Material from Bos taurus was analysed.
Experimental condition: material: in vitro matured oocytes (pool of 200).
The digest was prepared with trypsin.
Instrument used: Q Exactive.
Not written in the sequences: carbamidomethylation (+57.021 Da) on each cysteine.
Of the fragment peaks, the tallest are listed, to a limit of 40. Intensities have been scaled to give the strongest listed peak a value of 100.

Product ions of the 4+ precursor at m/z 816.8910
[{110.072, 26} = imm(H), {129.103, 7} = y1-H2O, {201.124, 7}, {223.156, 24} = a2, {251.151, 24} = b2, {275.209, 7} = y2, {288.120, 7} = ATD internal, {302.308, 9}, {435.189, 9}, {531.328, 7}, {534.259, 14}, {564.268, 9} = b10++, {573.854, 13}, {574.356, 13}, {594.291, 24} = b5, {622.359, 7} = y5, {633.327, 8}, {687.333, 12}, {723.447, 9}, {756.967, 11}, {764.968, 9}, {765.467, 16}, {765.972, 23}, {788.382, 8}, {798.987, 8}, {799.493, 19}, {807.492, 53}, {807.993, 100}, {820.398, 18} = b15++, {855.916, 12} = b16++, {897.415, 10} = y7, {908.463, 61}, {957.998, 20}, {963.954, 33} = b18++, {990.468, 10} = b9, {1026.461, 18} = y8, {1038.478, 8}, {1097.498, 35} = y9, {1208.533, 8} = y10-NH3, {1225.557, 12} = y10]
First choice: HIDIDPNNAHILDGNATDLQAECDAFEKK
Assignment confidence: 0.90
PTMs: only the fixed ones
Calculated mass: 3263.5153 Da
Precursor mass error: +6.0 ppm
Explained intensity: 40%
Bond coverage: 13 of 28
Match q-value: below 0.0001
Organism: Bos taurus
Neutral mass: 3263.535 Da
Order taken from the database: H1-I2, D3-D5, P6-A9, I11-N15, T17-D18, C23-D24, A25-E27